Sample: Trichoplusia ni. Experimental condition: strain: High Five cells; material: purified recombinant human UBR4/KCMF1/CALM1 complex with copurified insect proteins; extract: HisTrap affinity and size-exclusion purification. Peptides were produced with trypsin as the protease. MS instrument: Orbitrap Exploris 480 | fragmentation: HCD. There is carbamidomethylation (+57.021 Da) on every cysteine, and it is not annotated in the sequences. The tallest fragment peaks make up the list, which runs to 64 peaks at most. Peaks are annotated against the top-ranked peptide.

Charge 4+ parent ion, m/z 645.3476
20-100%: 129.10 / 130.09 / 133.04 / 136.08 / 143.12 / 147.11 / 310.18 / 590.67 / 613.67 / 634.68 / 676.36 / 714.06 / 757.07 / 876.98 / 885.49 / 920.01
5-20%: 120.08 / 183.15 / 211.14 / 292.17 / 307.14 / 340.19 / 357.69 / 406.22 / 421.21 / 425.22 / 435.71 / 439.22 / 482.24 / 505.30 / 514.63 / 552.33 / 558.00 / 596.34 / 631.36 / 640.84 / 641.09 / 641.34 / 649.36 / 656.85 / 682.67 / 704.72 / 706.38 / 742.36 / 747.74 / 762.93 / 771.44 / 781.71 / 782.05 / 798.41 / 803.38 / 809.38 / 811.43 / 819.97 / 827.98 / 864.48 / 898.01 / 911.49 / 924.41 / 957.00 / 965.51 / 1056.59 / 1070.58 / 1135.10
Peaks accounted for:
- 147.11: y1
- 310.18: y2
- 439.22: y3
- 649.36: y5
- 809.38: y6
- 924.41: y7
- 425.22: b6²⁺
- 482.24: b7²⁺
- 406.22: b9³⁺
- 771.44: b12²⁺
- 514.63: b12³⁺
- 827.98: b13²⁺
- 552.33: b13³⁺
- 885.49: b14²⁺
- 590.67: b14³⁺
- 965.51: b15²⁺
- 676.36: b16³⁺
- 1070.58: b17²⁺
- 714.06: b17³⁺
- 1135.10: b18²⁺
- 757.07: b18³⁺
- 811.43: b19³⁺
- 129.10: y1-H2O
- 130.09: y1-NH3
- 292.17: y2-H2O
- 421.21: y3-H2O
- 656.85: b10-NH3²⁺
- 706.38: b11-NH3²⁺
- 762.93: b12-NH3²⁺
- 876.98: b14-NH3²⁺
- 957.00: b15-NH3²⁺
- 640.84: precursor-H2O⁴⁺
- 641.09: precursor-NH3⁴⁺
- 183.15: internal-PL-CO
- 211.14: internal-PL
- 340.19: internal-PLE
- 133.04: immonium C(cam)
- 136.08: immonium Y
Peptide: MRRYIENPRIVLLDCPLEYK [99%]
Molecular formula: C115H188N32O31S2
Calculated mass: 2577.3560 Da
Precursor mass error: +2.1 ppm
Cleavages seen: 11 of 19
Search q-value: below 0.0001
Source protein: T-complex protein 1 subunit gamma (LOC113503333, A0A7E5WJN2)
Observed mass: 2577.361 Da